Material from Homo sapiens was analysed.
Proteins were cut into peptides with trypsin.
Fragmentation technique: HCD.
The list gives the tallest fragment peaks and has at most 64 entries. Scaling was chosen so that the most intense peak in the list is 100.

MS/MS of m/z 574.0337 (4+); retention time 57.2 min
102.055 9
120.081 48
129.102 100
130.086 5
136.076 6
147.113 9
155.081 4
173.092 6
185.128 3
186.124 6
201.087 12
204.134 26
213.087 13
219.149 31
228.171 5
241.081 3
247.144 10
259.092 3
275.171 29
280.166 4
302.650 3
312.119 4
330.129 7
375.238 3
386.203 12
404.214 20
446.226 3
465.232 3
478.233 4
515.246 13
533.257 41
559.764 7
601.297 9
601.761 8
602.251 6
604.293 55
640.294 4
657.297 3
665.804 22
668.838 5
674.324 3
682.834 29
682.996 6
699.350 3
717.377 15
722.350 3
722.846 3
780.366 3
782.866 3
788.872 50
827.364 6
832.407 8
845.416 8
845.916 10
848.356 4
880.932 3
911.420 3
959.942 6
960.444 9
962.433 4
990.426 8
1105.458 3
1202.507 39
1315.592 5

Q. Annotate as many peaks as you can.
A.
- 147.113: y1
- 204.134: y2
- 275.171: y3
- 404.214: y4
- 533.257: y5
- 604.293: y6
- 302.650: y6++
- 717.377: y7
- 832.407: y8
- 465.232: y9++
- 782.866: y14++
- 911.420: y17++
- 959.942: y18++
- 640.294: y18+++
- 682.996: y19+++
- 247.144: b2
- 375.238: b3
- 601.297: b11++
- 682.834: b12++
- 788.872: b14++
- 845.416: b15++
- 880.932: b16++
- 129.102: y1-H2O
- 130.086: y1-NH3
- 186.124: y2-H2O
- 386.203: y4-H2O
- 515.246: y5-H2O
- 674.324: b12-NH3++
- 722.350: b13-H2O++
- 722.846: b13-NH3++
- 780.366: b14-NH3++
- 219.149: a2
- 155.081: int(PG)
- 173.092: int(AE-CO)
- 185.128: int(LA)
- 201.087: int(AE)
- 213.087: int(PD)
- 228.171: int(VK)
- 241.081: int(EE-H2O)
- 259.092: int(EE)
- 312.119: int(AEE-H2O)
- 330.129: int(AEE)
- 102.055: imm. E
- 120.081: imm. F
- 136.076: imm. Y
- 845.916: b15++ isotope
- 960.444: y18++ isotope

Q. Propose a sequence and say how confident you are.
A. FVKPGAENSRDYPDLAEEAGK
Probability: 99%

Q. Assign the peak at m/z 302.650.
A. m/z 302.650 is labelled y6++, which refers to the last 6 residues (AEEAGK), charge 2+.

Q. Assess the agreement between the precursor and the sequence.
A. Calculated m/z: 574.0328; error: +1.5 ppm.